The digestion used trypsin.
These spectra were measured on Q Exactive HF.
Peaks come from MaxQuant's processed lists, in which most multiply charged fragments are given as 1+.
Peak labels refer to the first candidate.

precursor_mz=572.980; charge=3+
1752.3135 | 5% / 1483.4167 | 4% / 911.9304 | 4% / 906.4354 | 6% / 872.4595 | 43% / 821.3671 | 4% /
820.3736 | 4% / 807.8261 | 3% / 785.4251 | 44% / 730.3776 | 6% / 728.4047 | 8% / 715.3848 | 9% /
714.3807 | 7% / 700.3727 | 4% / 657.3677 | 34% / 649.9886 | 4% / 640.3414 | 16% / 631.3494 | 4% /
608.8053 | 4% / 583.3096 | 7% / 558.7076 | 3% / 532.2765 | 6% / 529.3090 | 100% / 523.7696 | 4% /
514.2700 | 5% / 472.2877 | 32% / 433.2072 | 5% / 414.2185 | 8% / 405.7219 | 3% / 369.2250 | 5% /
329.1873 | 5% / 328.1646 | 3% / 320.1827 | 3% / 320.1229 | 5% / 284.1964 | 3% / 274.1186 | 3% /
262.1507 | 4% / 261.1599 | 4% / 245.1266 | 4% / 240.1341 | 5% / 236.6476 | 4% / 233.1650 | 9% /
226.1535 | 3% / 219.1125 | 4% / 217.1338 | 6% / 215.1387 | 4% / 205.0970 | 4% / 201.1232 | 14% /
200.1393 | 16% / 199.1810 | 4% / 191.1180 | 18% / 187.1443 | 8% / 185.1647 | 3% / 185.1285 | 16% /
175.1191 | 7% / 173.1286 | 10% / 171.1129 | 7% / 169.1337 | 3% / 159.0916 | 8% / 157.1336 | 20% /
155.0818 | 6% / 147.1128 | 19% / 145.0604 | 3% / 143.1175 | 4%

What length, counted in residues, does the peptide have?
17 residues in total.

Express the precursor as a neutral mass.
1715.918 Da [(m/z − 1.00728) × 3].

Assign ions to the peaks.
175.1191 [y1 +R]; 262.1507 [y2 +S]; 472.2877 [y4 +PL]; 236.6476 [y4++]; 529.3090 [y5 +G]; 657.3677 [y6 +Q]; 329.1873 [y6++]; 728.4047 [y7 +A]; 785.4251 [y8 +G]; 872.4595 [y9 +S]; 171.1129 [b2 +IG]; 433.2072 [b4 +FD]; 532.2765 [b5 +V]; 631.3494 [b6 +V]; 245.1266 [y2-NH3]; 640.3414 [y6-NH3]; 320.1827 [y6-H2O++]; 514.2700 [b5-H2O]; 714.3807 [b7-H2O]; 143.1175 [a2]; 145.0604 [SG internal]; 155.0818 [GP internal]; 173.1286 [VT-CO internal]; 187.1443 [TL-CO internal]; 201.1232 [VT internal]; 205.0970 [GF internal]; 215.1387 [TL internal]; 320.1229 [GFD internal]

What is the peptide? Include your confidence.
IGFDVVTLSGAQGPLSR
Reliability: almost certain, 99%

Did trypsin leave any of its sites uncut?
None present.

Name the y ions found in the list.
y1, y2, y4, y5, y6, y7, y8 and y9.

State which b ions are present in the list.
b2, b4, b5 and b6.